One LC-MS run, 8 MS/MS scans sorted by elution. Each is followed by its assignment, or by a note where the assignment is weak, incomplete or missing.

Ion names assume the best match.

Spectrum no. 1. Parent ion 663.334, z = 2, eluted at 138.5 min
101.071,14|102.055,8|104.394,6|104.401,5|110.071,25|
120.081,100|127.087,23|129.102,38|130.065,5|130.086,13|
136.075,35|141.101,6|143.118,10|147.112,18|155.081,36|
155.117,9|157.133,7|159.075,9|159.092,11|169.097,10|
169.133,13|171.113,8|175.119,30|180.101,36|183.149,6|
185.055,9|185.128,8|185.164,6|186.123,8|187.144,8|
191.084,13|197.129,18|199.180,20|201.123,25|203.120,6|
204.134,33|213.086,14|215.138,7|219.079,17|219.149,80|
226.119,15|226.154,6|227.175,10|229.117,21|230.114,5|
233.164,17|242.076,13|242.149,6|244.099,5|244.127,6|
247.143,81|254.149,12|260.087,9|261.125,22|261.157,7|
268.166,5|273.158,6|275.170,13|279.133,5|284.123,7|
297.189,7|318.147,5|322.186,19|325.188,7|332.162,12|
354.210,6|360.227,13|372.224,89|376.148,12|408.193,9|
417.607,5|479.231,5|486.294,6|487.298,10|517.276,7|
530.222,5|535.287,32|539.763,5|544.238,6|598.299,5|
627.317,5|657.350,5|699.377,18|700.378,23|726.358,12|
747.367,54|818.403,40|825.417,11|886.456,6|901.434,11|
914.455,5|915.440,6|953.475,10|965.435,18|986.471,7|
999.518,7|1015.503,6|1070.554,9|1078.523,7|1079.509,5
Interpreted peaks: 120.081 is imm(F), 372.224 is y4, 247.143 is b2, 219.149 is a2, 747.367 is y7, 818.403 is y8, 129.102 is y1-18, 136.075 is imm(Y), 204.134 is y2, 535.287 is y5, 261.125 is internal IM(ox), 147.112 is y1, 965.435 is y9, 219.079 is internal M(ox)A, 226.119 is internal PAG, 213.086 is internal PD, 275.170 is y3, 130.086 is y1-17, 191.084 is internal M(ox)A-28, 360.227 is b3, 376.148 is internal PDY, 332.162 is internal IM(ox)A, 901.434 is y9-64, 169.097 is internal AP, 408.193 is internal FIM(ox), 186.123 is y2-18, 1078.523 is y10, 284.123 is internal APD, 354.210 is y4-18, 141.101 is internal AP-28, 544.238 is internal PDYPA, 479.231 is internal FIM(ox)A, 539.763 is y10^2
Best match: VFIM(ox)APDYPAGK via the M+1 peak
How sure: very high, 99%

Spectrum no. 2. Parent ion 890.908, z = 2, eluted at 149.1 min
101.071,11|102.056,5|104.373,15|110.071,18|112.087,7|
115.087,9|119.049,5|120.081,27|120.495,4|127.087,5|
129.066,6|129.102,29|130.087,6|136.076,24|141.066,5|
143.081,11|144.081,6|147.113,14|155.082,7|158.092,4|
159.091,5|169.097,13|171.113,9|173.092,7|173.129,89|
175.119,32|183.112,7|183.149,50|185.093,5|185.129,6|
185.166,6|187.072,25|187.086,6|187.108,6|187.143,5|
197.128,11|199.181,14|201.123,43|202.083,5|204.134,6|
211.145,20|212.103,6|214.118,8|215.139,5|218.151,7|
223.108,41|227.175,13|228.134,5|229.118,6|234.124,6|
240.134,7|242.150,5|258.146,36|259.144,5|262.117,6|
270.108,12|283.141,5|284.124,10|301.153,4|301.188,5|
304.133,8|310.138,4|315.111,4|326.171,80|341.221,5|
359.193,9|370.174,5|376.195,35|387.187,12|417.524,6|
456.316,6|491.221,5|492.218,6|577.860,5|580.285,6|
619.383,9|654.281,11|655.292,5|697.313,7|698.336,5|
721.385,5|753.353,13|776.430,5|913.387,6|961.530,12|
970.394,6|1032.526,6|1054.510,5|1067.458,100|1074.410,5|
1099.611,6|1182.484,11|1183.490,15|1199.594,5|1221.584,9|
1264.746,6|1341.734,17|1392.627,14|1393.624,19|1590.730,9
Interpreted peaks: 1067.458 is y9, 173.129 is a2, 326.171 is internal PLD, 201.123 is b2, 258.146 is b3, 376.195 is y3, 175.119 is y1, 136.076 is imm(Y), 1393.624 is y12 13C, 1183.490 is y10 13C, 1392.627 is y12, 753.353 is y6, 270.108 is internal DPG, 387.187 is b4, 1182.484 is y10, 654.281 is y5, 284.124 is internal GEP, 359.193 is a4, 240.134 is b3-18, 183.112 is b2-18, 112.087 is imm(R-17), 913.387 is y7, 970.394 is y8, 491.221 is y4, 102.056 is imm(E), 158.092 is y1-17, 315.111 is internal PGC(cam)
Best match: SIGEPLDPGC(cam)VYDSNR via the M+2 peak
How sure: very high, 99%

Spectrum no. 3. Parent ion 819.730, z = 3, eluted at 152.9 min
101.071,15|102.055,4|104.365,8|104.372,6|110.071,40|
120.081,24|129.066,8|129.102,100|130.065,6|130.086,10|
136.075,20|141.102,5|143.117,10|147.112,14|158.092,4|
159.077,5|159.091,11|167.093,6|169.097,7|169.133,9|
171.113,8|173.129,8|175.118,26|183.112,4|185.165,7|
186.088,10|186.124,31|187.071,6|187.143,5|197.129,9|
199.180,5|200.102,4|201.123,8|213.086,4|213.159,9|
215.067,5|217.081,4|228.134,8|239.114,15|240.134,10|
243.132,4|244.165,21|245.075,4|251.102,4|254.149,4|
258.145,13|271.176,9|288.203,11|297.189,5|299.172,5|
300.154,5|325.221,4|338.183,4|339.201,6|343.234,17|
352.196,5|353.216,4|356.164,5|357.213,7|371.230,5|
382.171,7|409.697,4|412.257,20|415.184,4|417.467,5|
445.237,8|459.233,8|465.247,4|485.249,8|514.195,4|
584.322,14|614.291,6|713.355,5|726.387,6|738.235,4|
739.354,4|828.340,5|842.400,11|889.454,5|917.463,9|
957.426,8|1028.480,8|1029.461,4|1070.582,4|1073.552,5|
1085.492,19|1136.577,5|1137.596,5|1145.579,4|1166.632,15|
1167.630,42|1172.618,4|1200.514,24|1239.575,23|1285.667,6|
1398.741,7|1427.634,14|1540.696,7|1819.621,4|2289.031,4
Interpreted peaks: 110.071 is imm(H), 175.118 is y1, 120.081 is imm(F), 1200.514 is y10, 136.075 is imm(Y), 1085.492 is y9, 101.071 is a2, 1427.634 is y13, 258.145 is internal GLS, 842.400 is y6, 186.088 is b3, 240.134 is internal GLS-18, 271.176 is a4, 917.463 is b10, 228.134 is internal IGG, 957.426 is y7, 129.066 is b2, 1028.480 is y8, 485.249 is y3, 459.233 is b10^2, 614.291 is y4, 299.172 is b4, 713.355 is y5, 409.697 is b9^2, 415.184 is internal ADEV, 243.132 is y3^2, 158.092 is a3, 338.183 is y2, 102.055 is imm(E)
Best match: GAGLSAHSHVIGGLN(deam)GADEVEFYR
How sure: high, 90%

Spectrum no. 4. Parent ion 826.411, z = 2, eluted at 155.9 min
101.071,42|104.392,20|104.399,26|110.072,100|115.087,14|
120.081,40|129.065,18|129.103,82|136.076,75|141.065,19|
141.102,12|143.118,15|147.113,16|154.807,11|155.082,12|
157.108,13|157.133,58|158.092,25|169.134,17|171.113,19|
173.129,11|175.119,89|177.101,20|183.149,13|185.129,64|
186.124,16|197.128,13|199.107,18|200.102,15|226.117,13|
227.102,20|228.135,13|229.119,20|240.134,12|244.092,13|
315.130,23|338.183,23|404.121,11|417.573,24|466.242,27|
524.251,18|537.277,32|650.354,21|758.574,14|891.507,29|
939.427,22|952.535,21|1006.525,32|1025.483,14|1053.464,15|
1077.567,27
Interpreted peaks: 175.119 is y1, 136.076 is imm(Y), 185.129 is b2, 157.133 is a2, 101.071 is imm(Q), 1006.525 is y8, 537.277 is y4, 891.507 is y7, 1077.567 is y9, 466.242 is y3, 158.092 is y1-17, 338.183 is y2, 650.354 is y5, 244.092 is internal AN(deam)G, 157.108 is y1-18
Best match: ALAN(deam)GM(ox)ADLQLAQYR
How sure: high, 85%

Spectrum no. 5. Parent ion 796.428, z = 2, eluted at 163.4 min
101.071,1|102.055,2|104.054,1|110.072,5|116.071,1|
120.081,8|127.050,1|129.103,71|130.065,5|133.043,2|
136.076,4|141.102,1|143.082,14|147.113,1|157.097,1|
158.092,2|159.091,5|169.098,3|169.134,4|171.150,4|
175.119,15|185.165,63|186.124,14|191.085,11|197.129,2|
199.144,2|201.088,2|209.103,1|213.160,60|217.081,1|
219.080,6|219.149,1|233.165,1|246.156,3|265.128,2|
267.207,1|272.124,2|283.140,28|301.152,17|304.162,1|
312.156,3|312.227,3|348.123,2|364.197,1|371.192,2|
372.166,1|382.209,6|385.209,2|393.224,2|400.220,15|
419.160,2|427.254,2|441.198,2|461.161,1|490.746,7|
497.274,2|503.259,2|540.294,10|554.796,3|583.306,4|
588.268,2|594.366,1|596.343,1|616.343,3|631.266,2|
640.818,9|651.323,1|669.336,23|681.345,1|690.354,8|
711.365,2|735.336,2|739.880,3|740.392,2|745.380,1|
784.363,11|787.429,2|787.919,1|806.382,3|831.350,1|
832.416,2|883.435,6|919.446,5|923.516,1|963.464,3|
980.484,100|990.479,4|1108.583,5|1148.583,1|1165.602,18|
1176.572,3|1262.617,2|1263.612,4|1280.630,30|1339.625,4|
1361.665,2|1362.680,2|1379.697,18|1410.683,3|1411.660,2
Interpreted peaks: 980.484 is y8, 185.165 is a2, 213.160 is b2, 1280.630 is y11, 669.336 is y5, 1165.602 is y10, 1379.697 is y12, 301.152 is internal N(deam)GK, 175.119 is y1, 400.220 is internal VN(deam)GK, 186.124 is internal GK, 784.363 is y6, 540.294 is y4, 640.818 is y11^2, 690.354 is y12^2, 120.081 is imm(F), 490.746 is y8^2, 883.435 is y7, 1108.583 is y9, 583.306 is y10^2, 169.134 is internal PV-28, 171.150 is internal VV-28, 1263.612 is y11-17, 246.156 is y2, 312.227 is b3, 554.796 is y9^2, 739.880 is y13^2, 312.156 is internal PVD, 963.464 is y8-17, 272.124 is internal VN(deam)G, 197.129 is internal PV, 158.092 is y1-17, 441.198 is internal PVDE, 393.224 is y3, 1362.680 is y12-17, 1262.617 is y11-18, 102.055 is imm(E), 427.254 is b4, 199.144 is internal VV, 588.268 is internal PVDEF, 787.429 is precursor-18^2, 735.336 is internal PVDEFF, 371.192 is internal VVN(deam)G, 651.323 is y5-18, 787.919 is precursor-17^2, 681.345 is y12-18^2, 923.516 is b9, 1148.583 is y10-17, 594.366 is b6-18
Best match: IVVN(deam)GKPVDEFFAR
How sure: very high, 99%

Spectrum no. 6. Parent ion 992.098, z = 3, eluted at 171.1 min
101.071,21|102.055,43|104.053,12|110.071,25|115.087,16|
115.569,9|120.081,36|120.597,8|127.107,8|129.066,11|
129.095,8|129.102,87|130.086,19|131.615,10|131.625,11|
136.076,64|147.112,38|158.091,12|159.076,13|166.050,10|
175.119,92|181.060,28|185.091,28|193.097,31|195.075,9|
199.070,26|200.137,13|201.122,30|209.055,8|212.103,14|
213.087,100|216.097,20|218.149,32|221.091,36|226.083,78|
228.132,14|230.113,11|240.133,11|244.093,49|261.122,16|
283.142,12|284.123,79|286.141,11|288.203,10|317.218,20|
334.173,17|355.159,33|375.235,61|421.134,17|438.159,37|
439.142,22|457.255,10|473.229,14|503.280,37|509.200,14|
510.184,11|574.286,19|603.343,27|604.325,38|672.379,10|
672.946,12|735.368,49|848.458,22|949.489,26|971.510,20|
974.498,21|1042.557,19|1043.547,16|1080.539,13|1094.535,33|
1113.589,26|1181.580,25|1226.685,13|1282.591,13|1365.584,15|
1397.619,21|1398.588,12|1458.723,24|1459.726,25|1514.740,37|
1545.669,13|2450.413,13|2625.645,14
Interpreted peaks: 129.102 is y1-18, 284.123 is internal PDA, 226.083 is b2-18, 244.093 is b2, 735.368 is y7, 102.055 is a1, 604.325 is y6, 147.112 is y1, 438.159 is b4-18, 503.280 is y5, 120.081 is imm(F), 355.159 is internal PDAA, 218.149 is y2, 201.122 is y2-17, 949.489 is y9, 439.142 is b4-17, 848.458 is y8, 1397.619 is y13, 101.071 is imm(Q), 317.218 is y3, 216.097 is a2, 130.086 is y1-17, 509.200 is b5-18, 200.137 is y2-18, 1080.539 is y10, 1282.591 is y12, 104.053 is imm(M), 286.141 is internal GEV, 510.184 is b5-17
Best match: ENPDAATQNDDEKFDSDMTLMTGEVAK via the M+2 peak
How sure: moderate, 70%
Lower-ranked matches: ENPDAATQN(deam)DDEKFDSDMTLMTGEVAK via the M+1 peak (very low, 15%)
A deamidated peptide is hard to tell from a heavier isotope of the unmodified one.

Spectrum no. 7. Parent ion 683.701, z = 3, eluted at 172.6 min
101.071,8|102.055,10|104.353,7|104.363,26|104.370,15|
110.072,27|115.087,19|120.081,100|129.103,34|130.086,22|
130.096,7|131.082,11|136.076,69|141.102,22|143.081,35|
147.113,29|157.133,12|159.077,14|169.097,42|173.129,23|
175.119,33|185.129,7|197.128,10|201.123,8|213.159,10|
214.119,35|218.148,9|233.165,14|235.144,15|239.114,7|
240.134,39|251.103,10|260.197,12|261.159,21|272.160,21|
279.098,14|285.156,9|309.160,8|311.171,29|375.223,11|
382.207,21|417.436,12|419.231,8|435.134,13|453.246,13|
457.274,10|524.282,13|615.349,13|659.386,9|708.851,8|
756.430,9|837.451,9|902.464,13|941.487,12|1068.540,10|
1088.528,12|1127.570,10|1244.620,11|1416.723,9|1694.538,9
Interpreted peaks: 120.081 is imm(F), 175.119 is y1, 272.160 is b3, 159.077 is b2, 902.464 is y8, 1088.528 is y10, 131.082 is a2, 1244.620 is y12, 102.055 is imm(E), 1416.723 is y14, 659.386 is y6, 708.851 is y14^2, 419.231 is b4
Best match: SAIFLVATVGADNEAADKVR via the M+2 peak
How sure: high, 90%

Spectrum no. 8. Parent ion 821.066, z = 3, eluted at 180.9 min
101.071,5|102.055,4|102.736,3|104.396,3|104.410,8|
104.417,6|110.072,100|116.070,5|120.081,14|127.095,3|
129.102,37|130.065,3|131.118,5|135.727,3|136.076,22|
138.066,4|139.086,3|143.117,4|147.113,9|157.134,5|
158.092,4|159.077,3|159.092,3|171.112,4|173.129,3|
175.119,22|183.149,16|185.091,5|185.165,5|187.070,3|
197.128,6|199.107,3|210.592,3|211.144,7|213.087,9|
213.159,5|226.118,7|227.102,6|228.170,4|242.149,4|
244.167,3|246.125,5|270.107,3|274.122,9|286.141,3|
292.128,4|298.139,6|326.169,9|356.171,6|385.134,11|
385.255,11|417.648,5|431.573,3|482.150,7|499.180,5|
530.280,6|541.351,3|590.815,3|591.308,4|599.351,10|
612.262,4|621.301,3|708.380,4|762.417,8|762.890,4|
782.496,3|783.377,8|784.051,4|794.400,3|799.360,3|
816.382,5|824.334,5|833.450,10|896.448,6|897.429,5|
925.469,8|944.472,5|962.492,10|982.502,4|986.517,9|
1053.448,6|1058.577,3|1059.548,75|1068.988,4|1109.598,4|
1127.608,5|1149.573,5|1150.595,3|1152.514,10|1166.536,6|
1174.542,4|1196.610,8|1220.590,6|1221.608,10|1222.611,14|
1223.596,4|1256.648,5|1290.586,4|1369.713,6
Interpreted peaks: 110.072 is imm(H), 1059.548 is y9, 175.119 is y1, 136.076 is imm(Y), 183.149 is a2, 385.134 is internal PN(deam)GD, 599.351 is y5, 833.450 is y7, 962.492 is y8, 213.087 is internal PN(deam), 326.169 is b3, 762.417 is y6, 925.469 is y17^2, 1196.610 is y10, 783.377 is y22^3, 211.144 is b2, 227.102 is internal PE, 197.128 is internal PV, 1166.536 is b12, 530.280 is y9^2, 298.139 is internal PEA, 499.180 is internal PN(deam)GDN, 944.472 is y8-18, 185.091 is internal PN(deam)-28, 171.112 is internal AV, 762.890 is y14^2, 143.117 is internal AV-28, 102.055 is imm(E), 158.092 is y1-17, 982.502 is y18^2, 1174.542 is y22^2, 612.262 is b6, 199.107 is internal PE-28, 270.107 is internal PN(deam)G, 159.077 is internal AS, 187.070 is internal DA
Best match: IPN(deam)GDNPLDASAVHPEAYPVVER
How sure: high, 95%

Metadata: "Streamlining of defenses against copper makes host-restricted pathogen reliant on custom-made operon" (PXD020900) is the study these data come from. Sample: Bordetella bronchiseptica. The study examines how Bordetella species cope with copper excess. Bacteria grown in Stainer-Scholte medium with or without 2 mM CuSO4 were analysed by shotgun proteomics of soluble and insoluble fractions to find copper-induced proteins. Recorded for this sample: material: cells; medium: Stainer-Scholte medium. Enzyme: trypsin. Source instrument: Q Exactive.